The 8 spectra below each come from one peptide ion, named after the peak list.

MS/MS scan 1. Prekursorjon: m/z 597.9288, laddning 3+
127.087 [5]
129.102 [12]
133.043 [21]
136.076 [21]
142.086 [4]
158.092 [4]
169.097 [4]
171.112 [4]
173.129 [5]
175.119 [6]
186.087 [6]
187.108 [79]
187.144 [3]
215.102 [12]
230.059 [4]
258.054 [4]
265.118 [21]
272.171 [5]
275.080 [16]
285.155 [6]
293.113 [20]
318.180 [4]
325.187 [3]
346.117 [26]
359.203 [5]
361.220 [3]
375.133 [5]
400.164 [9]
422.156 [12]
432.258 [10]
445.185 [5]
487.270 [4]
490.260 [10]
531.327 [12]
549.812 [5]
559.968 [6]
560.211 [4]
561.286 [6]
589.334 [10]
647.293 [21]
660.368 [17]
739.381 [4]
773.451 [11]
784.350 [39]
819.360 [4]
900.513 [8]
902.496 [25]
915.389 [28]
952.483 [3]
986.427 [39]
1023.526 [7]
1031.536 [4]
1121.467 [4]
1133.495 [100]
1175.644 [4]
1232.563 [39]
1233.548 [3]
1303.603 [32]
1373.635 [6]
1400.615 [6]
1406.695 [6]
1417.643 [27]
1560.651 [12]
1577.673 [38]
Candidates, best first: {"DVC[Carbamidomethyl]NAVFAMHC[Carbamidomethyl]QSPR": "firm"}
Modified residues: carbamidomethylation on C3 and carbamidomethylation on C11
Monoisotopic mass: 1790.7651 Da
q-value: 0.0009
Measured neutral mass: 1790.765 Da
Ion assignments: 133.043 [Imm-C(cam)], 158.092 [y1-NH3], 171.112 [internal-AV], 175.119 [y1], 186.087 [internal-NA], 187.108 [a2], 215.102 [b2], 272.171 [y2], 275.080 [internal-C[Carbamidomethyl]N], 285.155 [internal-NAV], 318.180 [internal-AVF], 346.117 [internal-C[Carbamidomethyl]NA], 359.203 [y3], 375.133 [b3], 445.185 [internal-VC[Carbamidomethyl]NA], 560.211 [b5], 647.293 [y5], 784.350 [y6], 915.389 [y7], 986.427 [y8], 1133.495 [y9], 1232.563 [y10], 1303.603 [y11], 1400.615 [y12-NH3], 1417.643 [y12], 1560.651 [y13-NH3], 1577.673 [y13]

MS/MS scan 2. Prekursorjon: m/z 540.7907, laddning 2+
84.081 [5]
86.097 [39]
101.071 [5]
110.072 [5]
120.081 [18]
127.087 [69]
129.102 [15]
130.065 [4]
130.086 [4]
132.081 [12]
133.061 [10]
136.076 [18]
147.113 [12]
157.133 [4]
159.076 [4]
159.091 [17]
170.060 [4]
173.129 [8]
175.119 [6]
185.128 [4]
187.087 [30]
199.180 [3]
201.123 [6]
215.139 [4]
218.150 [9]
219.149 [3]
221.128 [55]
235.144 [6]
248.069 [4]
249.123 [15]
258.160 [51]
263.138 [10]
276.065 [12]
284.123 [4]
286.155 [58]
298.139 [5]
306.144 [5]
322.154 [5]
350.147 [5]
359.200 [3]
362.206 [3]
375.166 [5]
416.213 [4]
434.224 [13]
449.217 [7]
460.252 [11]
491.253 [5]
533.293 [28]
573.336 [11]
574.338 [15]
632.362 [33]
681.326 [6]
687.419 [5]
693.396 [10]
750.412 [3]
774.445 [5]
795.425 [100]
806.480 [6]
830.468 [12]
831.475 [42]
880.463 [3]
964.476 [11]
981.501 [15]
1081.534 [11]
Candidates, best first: {"VWYVVESAK": "firm"}
Modified residues: none
Monoisotopic mass: 1079.5651 Da
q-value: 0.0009
Measured neutral mass: 1079.567 Da
Ion assignments: 84.081 [Imm-K-NH3], 129.102 [y1-H2O], 130.086 [y1-NH3], 136.076 [Imm-Y], 147.113 [y1], 159.076 [internal-SA], 159.091 [Imm-W], 201.123 [y2-NH3], 218.150 [y2], 235.144 [internal-YV-CO], 258.160 [a2], 263.138 [internal-YV], 286.155 [b2], 322.154 [internal-WY-CO], 350.147 [internal-WY], 362.206 [internal-YVV], 416.213 [y4-H2O], 434.224 [y4], 449.217 [b3], 491.253 [y8(2+)], 533.293 [y5], 632.362 [y6], 795.425 [y7], 964.476 [y8-NH3], 981.501 [y8]

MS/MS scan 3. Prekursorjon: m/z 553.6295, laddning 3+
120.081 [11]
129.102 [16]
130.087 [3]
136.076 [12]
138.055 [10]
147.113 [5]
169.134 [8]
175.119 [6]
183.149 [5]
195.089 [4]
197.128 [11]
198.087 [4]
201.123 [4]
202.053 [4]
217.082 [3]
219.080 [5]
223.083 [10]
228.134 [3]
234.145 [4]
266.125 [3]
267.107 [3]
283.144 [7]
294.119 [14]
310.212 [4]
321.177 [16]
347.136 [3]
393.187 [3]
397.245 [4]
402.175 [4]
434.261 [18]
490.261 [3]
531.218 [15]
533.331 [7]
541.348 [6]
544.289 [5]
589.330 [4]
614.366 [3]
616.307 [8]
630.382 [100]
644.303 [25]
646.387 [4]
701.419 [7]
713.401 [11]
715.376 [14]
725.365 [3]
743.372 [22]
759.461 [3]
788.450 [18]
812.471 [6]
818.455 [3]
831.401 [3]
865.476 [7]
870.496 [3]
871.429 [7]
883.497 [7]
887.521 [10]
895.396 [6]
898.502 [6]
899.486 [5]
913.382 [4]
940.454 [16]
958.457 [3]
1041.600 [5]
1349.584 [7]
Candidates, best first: {"TYHELVQSAPVISSK": "firm"}
Modified residues: none
Monoisotopic mass: 1657.8675 Da
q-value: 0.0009
Measured neutral mass: 1657.867 Da
Ion assignments: 129.102 [y1-H2O], 130.087 [y1-NH3], 136.076 [Imm-Y], 147.113 [y1], 169.134 [internal-PV-CO], 197.128 [internal-PV], 201.123 [internal-IS], 228.134 [internal-VQ], 234.145 [y2], 267.107 [internal-HE], 310.212 [internal-PVI], 321.177 [y3], 397.245 [internal-PVIS], 402.175 [b3], 434.261 [y4], 531.218 [b4], 533.331 [y5], 616.307 [a5], 630.382 [y6], 644.303 [b5], 701.419 [y7], 715.376 [a6], 725.365 [b6-H2O], 743.372 [b6], 788.450 [y8], 871.429 [b7], 898.502 [y9-H2O], 899.486 [y9-NH3], 940.454 [b8-H2O], 958.457 [b8]

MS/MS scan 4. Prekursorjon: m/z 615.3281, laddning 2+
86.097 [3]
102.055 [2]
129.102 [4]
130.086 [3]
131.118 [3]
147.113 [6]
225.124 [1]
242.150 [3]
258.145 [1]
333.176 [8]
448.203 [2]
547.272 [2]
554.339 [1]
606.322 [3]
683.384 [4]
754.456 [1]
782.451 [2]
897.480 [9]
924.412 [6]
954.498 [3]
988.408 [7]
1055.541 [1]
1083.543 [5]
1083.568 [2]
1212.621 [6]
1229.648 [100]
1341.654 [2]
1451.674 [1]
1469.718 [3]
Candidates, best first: {"RGQVLEVDGEK": "firm"}
Modified residues: none
Monoisotopic mass: 1228.6412 Da
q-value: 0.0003
Measured neutral mass: 1228.642 Da
Ion assignments: 86.097 [Imm-L/I], 102.055 [Imm-E], 129.102 [y1-H2O], 130.086 [y1-NH3], 147.113 [y1], 258.145 [y2-H2O], 333.176 [y3], 448.203 [y4], 547.272 [y5], 554.339 [b5], 606.322 [parent-H2O(2+)], 683.384 [b6], 754.456 [a7], 782.451 [b7], 897.480 [b8], 954.498 [b9], 1055.541 [y10-H2O], 1083.543 [b10], 1229.648 [parent]

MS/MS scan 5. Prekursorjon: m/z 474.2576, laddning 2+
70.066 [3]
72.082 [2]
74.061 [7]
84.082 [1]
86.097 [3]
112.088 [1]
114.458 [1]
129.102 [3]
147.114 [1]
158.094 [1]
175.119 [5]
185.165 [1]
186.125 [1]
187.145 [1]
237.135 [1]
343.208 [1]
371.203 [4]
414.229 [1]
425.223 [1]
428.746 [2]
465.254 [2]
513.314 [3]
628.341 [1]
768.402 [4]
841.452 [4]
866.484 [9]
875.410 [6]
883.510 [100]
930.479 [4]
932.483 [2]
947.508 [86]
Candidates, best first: {"RVDM[Oxidation]IAAR": "good"}
Modified residues: oxidation on M4
Monoisotopic mass: 946.5018 Da
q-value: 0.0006
Measured neutral mass: 946.501 Da
Ion assignments: 72.082 [Imm-V], 86.097 [Imm-L/I], 112.088 [Imm-R-NH3], 158.094 [y1-NH3], 175.119 [y1], 343.208 [a3], 371.203 [b3], 465.254 [parent-H2O(2+)], 513.314 [y5-CH4SO], 628.341 [y6-CH4SO], 947.508 [parent]

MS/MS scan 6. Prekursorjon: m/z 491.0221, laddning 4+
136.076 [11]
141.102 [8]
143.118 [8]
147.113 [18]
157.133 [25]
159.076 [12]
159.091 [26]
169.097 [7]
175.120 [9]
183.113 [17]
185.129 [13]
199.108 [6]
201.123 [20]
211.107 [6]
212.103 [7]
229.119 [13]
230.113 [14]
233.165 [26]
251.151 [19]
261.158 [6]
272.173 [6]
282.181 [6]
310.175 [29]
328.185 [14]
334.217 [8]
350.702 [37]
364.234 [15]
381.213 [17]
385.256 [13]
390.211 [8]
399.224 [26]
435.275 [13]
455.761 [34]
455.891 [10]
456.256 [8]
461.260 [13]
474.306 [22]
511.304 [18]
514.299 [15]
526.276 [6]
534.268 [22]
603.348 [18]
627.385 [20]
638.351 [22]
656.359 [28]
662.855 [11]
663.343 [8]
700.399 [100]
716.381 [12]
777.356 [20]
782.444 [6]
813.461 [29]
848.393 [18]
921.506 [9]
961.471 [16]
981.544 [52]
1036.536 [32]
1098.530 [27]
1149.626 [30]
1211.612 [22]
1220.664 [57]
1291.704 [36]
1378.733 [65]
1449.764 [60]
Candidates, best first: {"EVVAIASAALDGFKNEAKK": "firm"}
Modified residues: none
Monoisotopic mass: 1960.0629 Da
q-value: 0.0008
Measured neutral mass: 1960.059 Da
Ion assignments: 147.113 [y1], 157.133 [internal-AI-CO], 159.076 [internal-AS], 185.129 [internal-AI], 201.123 [a2], 211.107 [b2-H2O], 212.103 [internal-ASA-H2O], 229.119 [b2], 230.113 [internal-ASA], 310.175 [b3-H2O], 328.185 [b3], 350.702 [y6-NH3(2+)], 381.213 [b4-H2O], 390.211 [internal-FKN], 399.224 [b4], 461.260 [y8(2+)], 700.399 [y6-NH3], 716.381 [y14-H2O(2+)], 921.506 [y8], 1036.536 [y9], 1149.626 [y10], 1220.664 [y11], 1291.704 [y12], 1378.733 [y13], 1449.764 [y14]

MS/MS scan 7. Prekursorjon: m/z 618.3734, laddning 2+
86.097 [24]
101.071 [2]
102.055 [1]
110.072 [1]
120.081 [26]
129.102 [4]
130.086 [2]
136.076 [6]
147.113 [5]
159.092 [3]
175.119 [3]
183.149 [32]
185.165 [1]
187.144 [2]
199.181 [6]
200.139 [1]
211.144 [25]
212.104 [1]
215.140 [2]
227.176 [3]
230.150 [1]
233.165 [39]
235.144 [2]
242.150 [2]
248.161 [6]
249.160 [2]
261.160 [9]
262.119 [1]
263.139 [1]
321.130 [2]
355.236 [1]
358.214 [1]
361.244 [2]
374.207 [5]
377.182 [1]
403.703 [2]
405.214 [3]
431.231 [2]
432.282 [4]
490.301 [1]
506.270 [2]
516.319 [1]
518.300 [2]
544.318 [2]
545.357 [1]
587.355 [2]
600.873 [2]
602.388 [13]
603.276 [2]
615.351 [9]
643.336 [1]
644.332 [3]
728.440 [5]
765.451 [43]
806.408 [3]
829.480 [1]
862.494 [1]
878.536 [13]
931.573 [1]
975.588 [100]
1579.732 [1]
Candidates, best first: {"FLPLYGLAITK": "firm"}
Modified residues: none
Monoisotopic mass: 1234.7325 Da
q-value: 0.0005
Measured neutral mass: 1234.732 Da
Ion assignments: 86.097 [Imm-L/I], 120.081 [Imm-F], 129.102 [y1-H2O], 130.086 [y1-NH3], 136.076 [Imm-Y], 147.113 [y1], 183.149 [internal-LP-CO], 187.144 [internal-IT-CO], 211.144 [internal-LP], 215.140 [internal-IT], 230.150 [y2-H2O], 233.165 [a2], 242.150 [internal-GLA], 248.161 [y2], 261.160 [b2], 355.236 [internal-GLAI], 358.214 [b3], 361.244 [y3], 374.207 [internal-PLY], 405.214 [internal-YGLA], 431.231 [internal-PLYG], 432.282 [y4], 602.388 [y6], 615.351 [internal-PLYGLA], 765.451 [y7], 878.536 [y8], 975.588 [y9]

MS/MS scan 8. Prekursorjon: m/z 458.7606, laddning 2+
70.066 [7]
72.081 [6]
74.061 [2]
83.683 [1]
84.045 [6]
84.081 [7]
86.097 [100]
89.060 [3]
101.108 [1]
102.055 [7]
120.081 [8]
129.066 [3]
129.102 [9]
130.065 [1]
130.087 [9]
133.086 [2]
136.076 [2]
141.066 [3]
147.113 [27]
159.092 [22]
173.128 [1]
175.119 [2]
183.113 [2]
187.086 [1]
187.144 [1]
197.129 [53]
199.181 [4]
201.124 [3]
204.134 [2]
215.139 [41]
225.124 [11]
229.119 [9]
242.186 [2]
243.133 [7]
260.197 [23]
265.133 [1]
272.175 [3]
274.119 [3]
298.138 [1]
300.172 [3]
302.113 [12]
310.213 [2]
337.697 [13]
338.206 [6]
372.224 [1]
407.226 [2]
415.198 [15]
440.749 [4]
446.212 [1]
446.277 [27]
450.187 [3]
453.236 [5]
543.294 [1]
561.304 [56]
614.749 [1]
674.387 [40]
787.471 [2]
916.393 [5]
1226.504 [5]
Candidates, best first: {"ELLDWLK": "firm"}
Modified residues: none
Monoisotopic mass: 915.5066 Da
Measured neutral mass: 915.507 Da
Ion assignments: 84.045 [Imm-E-H2O], 84.081 [Imm-K-NH3], 86.097 [Imm-L/I], 101.108 [Imm-K], 102.055 [a1], 129.102 [y1-H2O], 130.087 [y1-NH3], 147.113 [y1], 159.092 [Imm-W], 201.124 [internal-LD-CO], 215.139 [a2], 225.124 [b2-H2O], 229.119 [internal-LD], 242.186 [y2-H2O], 243.133 [b2], 260.197 [y2], 272.175 [internal-WL-CO], 274.119 [internal-DW-CO], 300.172 [internal-WL], 302.113 [internal-DW], 337.697 [y5(2+)], 338.206 [b3-H2O], 415.198 [internal-LDW], 446.277 [y3], 453.236 [b4-H2O], 543.294 [y4-H2O], 561.304 [y4], 674.387 [y5], 787.471 [y6]

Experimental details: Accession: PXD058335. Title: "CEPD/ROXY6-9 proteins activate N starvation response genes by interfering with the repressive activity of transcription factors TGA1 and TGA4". The material is from Arabidopsis thaliana. The proteins underwent trypsin digestion. The instrument used was Q Exactive HF. Note that fragments of known charge are reported as if singly charged.